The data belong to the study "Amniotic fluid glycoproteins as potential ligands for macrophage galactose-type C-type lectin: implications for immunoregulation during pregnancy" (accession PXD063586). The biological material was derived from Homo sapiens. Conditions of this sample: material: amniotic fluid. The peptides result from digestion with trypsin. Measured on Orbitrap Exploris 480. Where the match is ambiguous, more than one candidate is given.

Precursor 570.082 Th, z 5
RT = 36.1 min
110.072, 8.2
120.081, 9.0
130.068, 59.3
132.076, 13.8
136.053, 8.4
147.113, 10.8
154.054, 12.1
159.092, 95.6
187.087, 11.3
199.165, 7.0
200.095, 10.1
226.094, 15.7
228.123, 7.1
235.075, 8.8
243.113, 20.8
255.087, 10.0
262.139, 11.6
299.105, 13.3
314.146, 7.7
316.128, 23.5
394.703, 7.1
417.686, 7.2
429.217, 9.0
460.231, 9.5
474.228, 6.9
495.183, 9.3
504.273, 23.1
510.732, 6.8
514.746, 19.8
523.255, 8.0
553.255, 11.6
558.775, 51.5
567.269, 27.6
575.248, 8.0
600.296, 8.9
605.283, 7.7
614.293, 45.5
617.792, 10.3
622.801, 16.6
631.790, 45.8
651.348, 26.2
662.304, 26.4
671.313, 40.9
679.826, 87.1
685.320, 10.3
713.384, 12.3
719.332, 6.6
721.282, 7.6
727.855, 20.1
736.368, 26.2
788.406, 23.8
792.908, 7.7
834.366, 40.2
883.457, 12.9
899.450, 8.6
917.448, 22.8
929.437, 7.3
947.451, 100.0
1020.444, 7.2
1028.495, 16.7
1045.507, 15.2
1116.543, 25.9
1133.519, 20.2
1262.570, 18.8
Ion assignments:
mz,ion
110.072,imm. H
120.081,imm. F
147.113,y1
159.092,imm. W
235.075,b2
262.139,y2
314.146,int(NQA)
316.128,int(WE)
394.703,y6²⁺
417.686,b8²⁺
474.228,b9²⁺
504.273,y4
514.746,y8-NH3²⁺
523.255,y8²⁺
558.775,y9²⁺
567.269,b10²⁺
614.293,y10-NH3²⁺
622.801,y10²⁺
631.790,b11²⁺
651.348,y5
671.313,y11-NH3²⁺
679.826,y11²⁺
721.282,b7
727.855,y12-NH3²⁺
736.368,y12²⁺
788.406,y6
792.908,y13²⁺
834.366,b8
883.457,b9-CH4SO
917.448,y7
929.437,b9-H2O
947.451,b9
1045.507,y8
1116.543,y9
1133.519,b10
1262.570,b11
Interpretation: SM[+15.9949]GGKEDLIWELLNQAQEHFGK[+57.0215]DK, probability 70%
Observed mass: 2845.374 Da